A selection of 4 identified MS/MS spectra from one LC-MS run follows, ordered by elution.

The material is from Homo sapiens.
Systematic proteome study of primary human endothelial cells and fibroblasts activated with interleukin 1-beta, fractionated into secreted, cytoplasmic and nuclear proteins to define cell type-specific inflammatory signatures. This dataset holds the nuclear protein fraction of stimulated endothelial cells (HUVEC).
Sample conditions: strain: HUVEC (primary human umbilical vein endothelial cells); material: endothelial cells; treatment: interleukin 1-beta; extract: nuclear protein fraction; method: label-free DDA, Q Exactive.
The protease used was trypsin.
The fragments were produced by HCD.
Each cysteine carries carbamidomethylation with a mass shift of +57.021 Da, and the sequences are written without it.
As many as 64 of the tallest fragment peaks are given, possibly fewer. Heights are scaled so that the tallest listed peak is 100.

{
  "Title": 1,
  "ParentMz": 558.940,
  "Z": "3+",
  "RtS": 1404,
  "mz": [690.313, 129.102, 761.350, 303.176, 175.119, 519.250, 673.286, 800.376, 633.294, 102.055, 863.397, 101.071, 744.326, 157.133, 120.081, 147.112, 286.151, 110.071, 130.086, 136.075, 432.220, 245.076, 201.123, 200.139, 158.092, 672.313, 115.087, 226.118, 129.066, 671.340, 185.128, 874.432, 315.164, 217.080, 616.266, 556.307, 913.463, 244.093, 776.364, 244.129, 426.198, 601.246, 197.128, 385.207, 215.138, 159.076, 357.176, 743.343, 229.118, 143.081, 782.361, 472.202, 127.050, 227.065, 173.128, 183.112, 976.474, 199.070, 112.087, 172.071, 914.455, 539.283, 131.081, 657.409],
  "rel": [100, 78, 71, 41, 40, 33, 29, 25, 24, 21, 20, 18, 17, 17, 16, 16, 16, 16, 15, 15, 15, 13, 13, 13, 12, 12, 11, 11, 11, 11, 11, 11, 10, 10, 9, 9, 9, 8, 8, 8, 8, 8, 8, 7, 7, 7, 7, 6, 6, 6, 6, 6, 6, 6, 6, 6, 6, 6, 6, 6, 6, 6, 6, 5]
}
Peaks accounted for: {"175.119": "y1", "303.176": "y2", "432.220": "y3", "519.250": "y4", "633.294": "y5", "690.313": "y6", "761.350": "y7", "874.432": "y8", "200.139": "b2", "315.164": "b3", "556.307": "b5", "671.340": "b6", "800.376": "b7", "913.463": "b8", "158.092": "y1-NH3", "286.151": "y2-NH3", "616.266": "y5-NH3", "673.286": "y6-NH3", "743.343": "y7-H2O", "744.326": "y7-NH3", "183.112": "b2-NH3", "539.283": "b5-NH3", "782.361": "b7-H2O", "129.066": "internal AG", "157.133": "internal LA-CO", "172.071": "internal GN", "185.128": "internal LA", "199.070": "internal SE-H2O", "201.123": "internal DL-CO", "217.080": "internal SE", "227.065": "internal DE-H2O", "229.118": "internal DL", "244.093": "internal QD", "244.129": "internal KD", "245.076": "internal DE", "357.176": "internal DLQ", "472.202": "internal DLQD", "101.071": "imm. Q", "102.055": "imm. E", "112.087": "imm. R-NH3"}
ID: AKDLQDELAGNSEQR via the M+1 peak
Assignment confidence: good, 90%

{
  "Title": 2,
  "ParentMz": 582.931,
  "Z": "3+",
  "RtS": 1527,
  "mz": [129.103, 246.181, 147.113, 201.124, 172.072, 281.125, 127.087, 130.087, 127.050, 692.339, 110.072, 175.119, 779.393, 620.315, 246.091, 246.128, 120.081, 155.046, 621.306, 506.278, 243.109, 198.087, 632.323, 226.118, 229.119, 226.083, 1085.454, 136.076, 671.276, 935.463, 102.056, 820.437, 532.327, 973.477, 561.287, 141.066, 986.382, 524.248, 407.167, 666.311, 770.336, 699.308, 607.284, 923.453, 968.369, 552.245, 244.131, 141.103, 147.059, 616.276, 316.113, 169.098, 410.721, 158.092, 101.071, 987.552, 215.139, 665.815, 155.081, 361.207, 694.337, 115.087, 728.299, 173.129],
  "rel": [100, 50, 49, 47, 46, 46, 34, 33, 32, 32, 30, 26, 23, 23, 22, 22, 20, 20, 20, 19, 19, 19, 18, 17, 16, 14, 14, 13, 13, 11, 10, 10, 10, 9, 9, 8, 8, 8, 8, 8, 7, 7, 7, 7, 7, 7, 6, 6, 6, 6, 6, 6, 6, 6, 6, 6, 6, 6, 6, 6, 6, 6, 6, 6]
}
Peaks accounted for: {"147.113": "y1", "246.181": "y2", "361.207": "y3", "561.287": "y5", "632.323": "y6", "779.393": "y7", "973.477": "y9", "616.276": "y11²⁺", "665.815": "y12²⁺", "129.103": "y1-H2O", "130.087": "y1-NH3", "607.284": "y11-H2O²⁺", "316.113": "internal EEG", "102.056": "imm. E", "110.072": "imm. H", "120.081": "imm. F"}
ID: (carb)-GNAMVEEGHFAAEDVK
Assignment confidence: firm, 98%

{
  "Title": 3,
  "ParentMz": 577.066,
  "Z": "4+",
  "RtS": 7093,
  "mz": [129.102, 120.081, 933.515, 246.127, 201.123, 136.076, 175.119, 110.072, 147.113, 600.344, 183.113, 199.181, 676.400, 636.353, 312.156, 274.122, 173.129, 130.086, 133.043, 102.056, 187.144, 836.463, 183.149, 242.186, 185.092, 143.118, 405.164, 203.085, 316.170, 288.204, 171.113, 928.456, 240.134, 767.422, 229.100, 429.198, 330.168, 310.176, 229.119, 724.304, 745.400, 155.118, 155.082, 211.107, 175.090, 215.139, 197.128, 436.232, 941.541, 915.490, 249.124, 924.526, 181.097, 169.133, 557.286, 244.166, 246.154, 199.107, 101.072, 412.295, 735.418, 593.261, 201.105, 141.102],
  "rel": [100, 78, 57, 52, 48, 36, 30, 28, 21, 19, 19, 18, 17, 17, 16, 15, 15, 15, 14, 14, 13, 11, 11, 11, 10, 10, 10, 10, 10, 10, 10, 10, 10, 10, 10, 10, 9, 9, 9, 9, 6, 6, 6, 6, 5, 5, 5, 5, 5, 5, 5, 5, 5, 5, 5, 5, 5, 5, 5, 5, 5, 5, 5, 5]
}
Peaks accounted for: {"175.119": "y1", "436.232": "y3", "636.353": "y5", "735.418": "y6", "836.463": "y7", "933.515": "y8", "745.400": "y13²⁺", "274.122": "b2", "405.164": "b3", "133.043": "a1", "246.127": "a2", "316.170": "internal LMA", "412.295": "internal ALKV", "429.198": "internal PTTE", "102.056": "imm. E", "120.081": "imm. F"}
ID: CLMALKVPTTEKPTVTVNFR
Assignment confidence: good, 90%

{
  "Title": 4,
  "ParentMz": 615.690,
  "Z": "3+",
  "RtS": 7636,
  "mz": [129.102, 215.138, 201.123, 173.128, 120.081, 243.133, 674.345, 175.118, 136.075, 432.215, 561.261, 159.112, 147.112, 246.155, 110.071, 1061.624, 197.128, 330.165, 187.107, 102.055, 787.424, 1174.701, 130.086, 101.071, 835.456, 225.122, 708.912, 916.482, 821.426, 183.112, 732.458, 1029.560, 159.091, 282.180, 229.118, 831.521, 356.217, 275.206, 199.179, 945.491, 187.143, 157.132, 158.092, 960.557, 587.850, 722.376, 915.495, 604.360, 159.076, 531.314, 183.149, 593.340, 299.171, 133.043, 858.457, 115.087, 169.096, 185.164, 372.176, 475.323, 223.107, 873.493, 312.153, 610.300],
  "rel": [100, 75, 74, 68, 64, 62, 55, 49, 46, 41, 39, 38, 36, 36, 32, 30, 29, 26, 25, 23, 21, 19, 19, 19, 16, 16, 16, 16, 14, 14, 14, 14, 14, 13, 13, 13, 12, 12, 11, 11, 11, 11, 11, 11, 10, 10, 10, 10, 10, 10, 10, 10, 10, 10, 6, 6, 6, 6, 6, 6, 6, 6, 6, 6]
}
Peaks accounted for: {"147.112": "y1", "275.206": "y2", "475.323": "y4", "604.360": "y5", "732.458": "y6", "831.521": "y7", "960.557": "y8", "1061.624": "y9", "531.314": "y9²⁺", "1174.701": "y10", "587.850": "y10²⁺", "708.912": "y12²⁺", "873.493": "y15²⁺", "187.107": "b2", "129.102": "y1-H2O", "130.086": "y1-NH3", "169.096": "b2-H2O", "282.180": "b3-H2O", "159.112": "a2", "312.153": "internal SLE-H2O", "330.165": "internal SLE", "356.217": "internal LEL", "372.176": "internal ELE", "102.055": "imm. E"}
ID: VSLELELTEVKESLKK
Assignment confidence: firm, 99%